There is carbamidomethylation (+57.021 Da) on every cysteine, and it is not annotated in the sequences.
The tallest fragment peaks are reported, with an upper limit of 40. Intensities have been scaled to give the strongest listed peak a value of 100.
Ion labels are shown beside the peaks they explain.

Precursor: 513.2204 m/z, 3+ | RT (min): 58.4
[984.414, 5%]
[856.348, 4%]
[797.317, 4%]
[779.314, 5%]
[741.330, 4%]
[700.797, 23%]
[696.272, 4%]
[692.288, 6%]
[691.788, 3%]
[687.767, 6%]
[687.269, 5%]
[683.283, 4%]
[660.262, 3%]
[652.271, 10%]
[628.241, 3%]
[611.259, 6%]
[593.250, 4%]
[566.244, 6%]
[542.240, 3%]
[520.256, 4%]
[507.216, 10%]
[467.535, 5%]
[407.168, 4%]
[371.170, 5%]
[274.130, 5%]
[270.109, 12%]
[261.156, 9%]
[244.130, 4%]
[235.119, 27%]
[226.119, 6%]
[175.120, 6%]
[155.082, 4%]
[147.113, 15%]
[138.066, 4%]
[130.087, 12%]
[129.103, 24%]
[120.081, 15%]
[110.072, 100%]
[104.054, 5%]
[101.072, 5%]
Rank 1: none found

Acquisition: Sample source (organism): Homo sapiens. Left ventricular myocardial biopsies from patients with aortic valve stenosis, mitral valve regurgitation and healthy donor hearts were profiled by label-free proteomics to find disease- and sex-specific protein changes. Individual samples were measured on an Orbitrap Fusion, and a pooled reference peptide mix from all groups was measured on a Q Exactive HF-X. Cleavage enzyme: trypsin. The spectra were recorded with HCD fragmentation.